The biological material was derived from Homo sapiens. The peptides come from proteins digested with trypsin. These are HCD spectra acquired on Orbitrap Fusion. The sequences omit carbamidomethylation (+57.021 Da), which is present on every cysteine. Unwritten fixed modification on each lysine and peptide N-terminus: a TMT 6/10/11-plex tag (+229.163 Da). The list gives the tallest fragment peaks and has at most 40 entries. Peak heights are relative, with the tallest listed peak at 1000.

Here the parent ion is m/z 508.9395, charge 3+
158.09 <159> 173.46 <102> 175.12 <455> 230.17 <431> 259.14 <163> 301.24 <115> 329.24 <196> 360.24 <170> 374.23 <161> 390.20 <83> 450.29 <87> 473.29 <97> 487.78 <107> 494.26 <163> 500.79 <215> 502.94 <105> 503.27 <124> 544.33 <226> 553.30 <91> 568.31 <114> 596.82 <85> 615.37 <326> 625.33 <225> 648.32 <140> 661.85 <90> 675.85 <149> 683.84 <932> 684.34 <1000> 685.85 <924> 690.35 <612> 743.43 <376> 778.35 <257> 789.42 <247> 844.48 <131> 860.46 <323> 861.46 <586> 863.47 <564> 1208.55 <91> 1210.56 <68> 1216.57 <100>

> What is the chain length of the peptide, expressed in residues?
9 residues long.

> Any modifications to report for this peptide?
No reportable modification.

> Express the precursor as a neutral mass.
M = (m/z − 1.00728) × 3 = 1523.797 Da.

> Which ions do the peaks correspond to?
175.12 → y1 +R
778.35 → y7
568.31 → y8 2+ +K
390.20 → b1 +C
374.23 → b2 2+ +K
553.30 → b5 2+ +PTC
596.82 → b6 2+ +S
625.33 → b7 2+ +G
675.85 → b8 2+ +T
158.09 → y1-NH3
259.14 → y2-NH3
502.94 → p-H2O 3+
503.27 → p-NH3 3+
230.17 → cleaved tag

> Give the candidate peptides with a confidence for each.
1. CKPTCSGTR (confidence 0.99)
Probable co-eluting peptide: VGSAAQTR/2 at m/z 509.80, with b3 473.29, b4 544.33, b5 615.37, y7 690.35, b6 743.43, b7 844.48